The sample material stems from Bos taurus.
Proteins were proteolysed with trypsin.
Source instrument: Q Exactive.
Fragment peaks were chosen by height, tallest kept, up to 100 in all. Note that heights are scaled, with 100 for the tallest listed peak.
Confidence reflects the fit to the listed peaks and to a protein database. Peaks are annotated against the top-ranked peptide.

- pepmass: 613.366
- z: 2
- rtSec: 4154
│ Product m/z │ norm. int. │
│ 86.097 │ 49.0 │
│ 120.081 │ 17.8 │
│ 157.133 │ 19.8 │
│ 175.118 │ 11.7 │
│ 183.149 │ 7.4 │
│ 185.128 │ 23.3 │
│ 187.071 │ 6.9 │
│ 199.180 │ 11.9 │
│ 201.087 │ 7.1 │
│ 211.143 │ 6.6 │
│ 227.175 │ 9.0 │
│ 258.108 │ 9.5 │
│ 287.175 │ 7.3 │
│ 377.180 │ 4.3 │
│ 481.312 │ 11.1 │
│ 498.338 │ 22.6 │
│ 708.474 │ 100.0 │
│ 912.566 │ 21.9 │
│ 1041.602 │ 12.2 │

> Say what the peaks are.
175.118 y1, 498.338 y4, 708.474 y6, 912.566 y8, 1041.602 y9, 185.128 b2, 481.312 y4-NH3, 157.133 a2, 183.149 internal-PL-CO, 187.071 internal-EG, 199.180 internal-LL-CO, 201.087 internal-AE, 211.143 internal-PL, 227.175 internal-LL, 258.108 internal-AEG, 86.097 imm(L/I), 120.081 imm(F)

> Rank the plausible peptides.
LAEGFPLPLLR [0.99]